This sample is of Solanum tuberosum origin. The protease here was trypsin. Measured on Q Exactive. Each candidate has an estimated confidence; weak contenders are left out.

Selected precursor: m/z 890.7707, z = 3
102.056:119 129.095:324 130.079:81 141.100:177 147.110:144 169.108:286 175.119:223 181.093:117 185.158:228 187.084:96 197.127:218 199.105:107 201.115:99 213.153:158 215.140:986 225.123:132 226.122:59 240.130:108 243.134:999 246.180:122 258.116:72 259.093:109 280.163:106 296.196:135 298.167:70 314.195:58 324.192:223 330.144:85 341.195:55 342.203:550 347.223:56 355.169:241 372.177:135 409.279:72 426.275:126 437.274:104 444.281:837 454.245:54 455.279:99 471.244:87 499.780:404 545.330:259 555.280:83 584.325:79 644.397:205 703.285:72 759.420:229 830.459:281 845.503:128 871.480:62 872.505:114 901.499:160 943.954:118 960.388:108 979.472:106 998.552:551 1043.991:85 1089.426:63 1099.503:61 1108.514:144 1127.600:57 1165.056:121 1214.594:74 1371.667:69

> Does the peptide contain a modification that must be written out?
None to report.

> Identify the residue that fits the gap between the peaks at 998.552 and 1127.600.
The gap equals 129.048 and corresponds to glutamate (E), which has a residue mass of 129.043.

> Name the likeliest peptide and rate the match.
EIVIEEAGESNKDEEPAADVTPTVK
Match probability: 99%

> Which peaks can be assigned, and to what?
102.056 is a1, 147.110 is y1, 215.140 is a2, 225.123 is b2-H2O, 243.134 is b2, 246.180 is y2, 259.093 is EE internal, 324.192 is b3-H2O, 342.203 is b3, 372.177 is IEE internal, 426.275 is y4-H2O, 437.274 is b4-H2O, 444.281 is y4, 471.244 is VIEE internal, 499.780 is y10 2+, 545.330 is y5, 555.280 is PAADVT internal, 584.325 is b5, 644.397 is y6, 759.420 is y7, 830.459 is y8, 901.499 is y9, 943.954 is y18 2+, 979.472 is y19 2+, 998.552 is y10, 1043.991 is y20 2+, 1099.503 is y21-H2O 2+, 1108.514 is y21 2+, 1127.600 is y11, 1165.056 is y22 2+, 1214.594 is y23 2+, 1371.667 is y13

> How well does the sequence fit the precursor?
Expected m/z 890.7713; deviation -0.6 ppm.

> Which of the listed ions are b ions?
b2, b3 and b5.

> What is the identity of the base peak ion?
The ion b2 accounts for m/z 243.134: the first 2 residues (EI), charge 1+.

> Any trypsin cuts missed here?
The chain stayed uncut after K12, which makes 1.